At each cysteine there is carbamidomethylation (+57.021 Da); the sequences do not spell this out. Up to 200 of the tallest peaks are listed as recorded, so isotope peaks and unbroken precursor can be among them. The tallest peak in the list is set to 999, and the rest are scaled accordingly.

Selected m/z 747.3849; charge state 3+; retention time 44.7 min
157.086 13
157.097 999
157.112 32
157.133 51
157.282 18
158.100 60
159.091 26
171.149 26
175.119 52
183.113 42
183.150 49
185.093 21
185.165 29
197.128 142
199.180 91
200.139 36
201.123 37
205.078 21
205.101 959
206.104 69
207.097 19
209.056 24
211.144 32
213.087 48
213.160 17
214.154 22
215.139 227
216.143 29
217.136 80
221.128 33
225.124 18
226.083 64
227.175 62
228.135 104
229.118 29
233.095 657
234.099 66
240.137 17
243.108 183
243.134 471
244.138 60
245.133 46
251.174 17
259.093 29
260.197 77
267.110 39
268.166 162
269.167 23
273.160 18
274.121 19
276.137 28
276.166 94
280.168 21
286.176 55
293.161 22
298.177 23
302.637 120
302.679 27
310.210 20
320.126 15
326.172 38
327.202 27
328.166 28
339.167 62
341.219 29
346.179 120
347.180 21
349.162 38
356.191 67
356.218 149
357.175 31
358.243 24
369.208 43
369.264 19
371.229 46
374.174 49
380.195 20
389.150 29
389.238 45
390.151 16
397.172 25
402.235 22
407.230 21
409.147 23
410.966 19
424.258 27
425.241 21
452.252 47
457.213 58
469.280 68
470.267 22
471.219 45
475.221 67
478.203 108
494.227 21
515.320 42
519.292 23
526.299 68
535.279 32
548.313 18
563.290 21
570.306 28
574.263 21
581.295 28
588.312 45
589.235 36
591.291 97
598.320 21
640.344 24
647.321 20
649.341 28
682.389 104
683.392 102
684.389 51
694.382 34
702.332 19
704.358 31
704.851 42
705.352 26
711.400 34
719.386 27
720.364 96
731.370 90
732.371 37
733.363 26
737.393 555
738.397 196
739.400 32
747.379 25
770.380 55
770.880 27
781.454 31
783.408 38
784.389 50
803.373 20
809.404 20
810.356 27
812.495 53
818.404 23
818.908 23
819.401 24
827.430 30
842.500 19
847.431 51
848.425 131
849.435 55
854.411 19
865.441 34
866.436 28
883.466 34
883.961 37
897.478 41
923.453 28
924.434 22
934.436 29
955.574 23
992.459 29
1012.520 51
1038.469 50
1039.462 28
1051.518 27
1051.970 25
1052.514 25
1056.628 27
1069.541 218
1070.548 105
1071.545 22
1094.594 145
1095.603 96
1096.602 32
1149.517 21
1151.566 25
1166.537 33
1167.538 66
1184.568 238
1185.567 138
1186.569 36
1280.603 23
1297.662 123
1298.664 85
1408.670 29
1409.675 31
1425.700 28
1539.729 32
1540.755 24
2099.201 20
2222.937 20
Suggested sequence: TMLELLNQLDGFQPNHEIK (prob. 99%)
Modified residues: none | Molecular formula: C99H158N26O31S | Calculated monoisotopic mass: 2239.1307 Da | Precursor mass error: +1.0 ppm | Share of listed intensity explained: 58% | Backbone bonds with an ion: 15 of 18 | Source protein: 26s protease regulatory subunit 6a (EmuJ_001190500, A0A068XYP6) | Residues: 296-314 | Taxon: Echinococcus multilocularis | Neutral mass: 2239.133 Da | Order not fixed by the main ion series: T1-M2, F12-Q13, I18-K19
Fragment annotation:
199.180: internal LL-28
200.139: internal LN-28
201.123: internal LD-28
205.101: a2
206.104: a2 M+1
215.139: internal LE-28
216.143: internal LE-28 M+1
217.136: internal ML-28
225.124: internal LE-18
227.175: internal LL
228.135: internal LN
229.118: internal LD
233.095: b2
234.099: b2 M+1
243.108: internal NQ
243.134: internal LE
244.138: internal LE M+1
245.133: internal ML
260.197: y2
267.110: internal HE
320.126: internal DGF
328.166: b3-18
341.219: internal LLN
346.179: b3
347.180: b3 M+1
349.162: internal PNH
356.191: internal LNQ
356.218: internal LEL
357.175: internal QLD
371.229: y3-18
374.174: internal MLE
380.195: internal HEI
389.238: y3
457.213: b4-18
469.280: internal LLNQ
471.219: internal NQLD
475.221: b4
478.203: internal PNHE
526.299: y4
535.279: y9^2
588.312: b5
591.291: internal PNHEI
640.344: y5
704.358: y12-18^2
704.851: y12-17^2
705.352: y12-17^2 M+1
719.386: y6-18
720.364: y6-17
737.393: y6
738.397: y6 M+1
739.400: y6 M+2
747.379: precursor^3
770.380: y13^2
770.880: y13^2 M+1
818.404: y14-17^2
818.908: y14-17^2 M+1
848.425: y7-17
849.435: y7-17 M+1
883.466: y15^2
883.961: y15^2 M+1
1012.520: y8
1069.541: y9
1070.548: y9 M+1
1071.545: y9 M+2
1167.538: y10-17
1184.568: y10
1185.567: y10 M+1
1186.569: y10 M+2
1297.662: y11
1298.664: y11 M+1
1425.700: y12
Further peaks fit a co-eluting peptide: VLRPTDVPDTGLLCDILWADPDKDTR [z=4] - y1 175.119, b2 213.160, y2 276.166, b3 369.264, y4 519.292, b6 682.389, y6 731.370, b7 781.454

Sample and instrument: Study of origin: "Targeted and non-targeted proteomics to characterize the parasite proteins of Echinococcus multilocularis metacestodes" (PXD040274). Origin (species): Echinococcus multilocularis. Sample details: material: metacestode vesicle tissue; method: nanoLC C18, Q Exactive, data-dependent label-free. The protease used was trypsin. Spectra were acquired by HCD fragmentation.